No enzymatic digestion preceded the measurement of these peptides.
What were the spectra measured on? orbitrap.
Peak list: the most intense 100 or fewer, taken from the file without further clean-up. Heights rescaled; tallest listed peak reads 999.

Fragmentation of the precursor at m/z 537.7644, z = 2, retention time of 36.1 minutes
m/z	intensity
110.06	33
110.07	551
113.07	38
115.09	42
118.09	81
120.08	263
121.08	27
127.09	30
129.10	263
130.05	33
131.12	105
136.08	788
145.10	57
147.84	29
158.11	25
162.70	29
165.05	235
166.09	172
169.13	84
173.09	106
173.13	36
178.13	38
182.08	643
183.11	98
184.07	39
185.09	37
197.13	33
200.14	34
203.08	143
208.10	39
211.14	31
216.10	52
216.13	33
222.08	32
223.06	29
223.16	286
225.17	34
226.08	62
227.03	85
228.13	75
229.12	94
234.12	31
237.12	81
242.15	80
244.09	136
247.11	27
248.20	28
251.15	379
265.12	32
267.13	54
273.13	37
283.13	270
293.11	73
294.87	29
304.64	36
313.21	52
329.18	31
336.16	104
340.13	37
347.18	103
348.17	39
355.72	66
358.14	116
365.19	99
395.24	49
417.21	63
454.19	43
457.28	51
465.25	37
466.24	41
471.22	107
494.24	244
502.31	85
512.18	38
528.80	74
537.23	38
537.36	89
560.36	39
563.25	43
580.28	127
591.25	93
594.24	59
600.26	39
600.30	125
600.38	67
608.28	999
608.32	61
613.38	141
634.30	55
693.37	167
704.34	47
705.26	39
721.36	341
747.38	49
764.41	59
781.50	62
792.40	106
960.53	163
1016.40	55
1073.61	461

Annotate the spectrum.
182.08 → y1
283.13 → y2
251.15 → b2
365.19 → b3
494.24 → b4
608.28 → b5
304.64 → b5++
721.36 → b6
792.40 → b7
265.12 → y2-H2O
336.16 → y3-H2O
347.18 → b3-H2O
348.17 → b3-NH3
591.25 → b5-NH3
704.34 → b6-NH3
223.16 → a2
466.24 → a4
580.28 → a5
693.37 → a6
764.41 → a7
145.10 → int(AT-CO)
173.09 → int(AT)
200.14 → int(LN-CO)
216.10 → int(NE-CO)
226.08 → int(NE-H2O)
228.13 → int(LN)
244.09 → int(NE)
340.13 → int(NEN-H2O)
358.14 → int(NEN)
471.22 → int(LNEN)
110.07 → imm. H
136.08 → imm. Y

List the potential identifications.
1. HLNENIATY	99%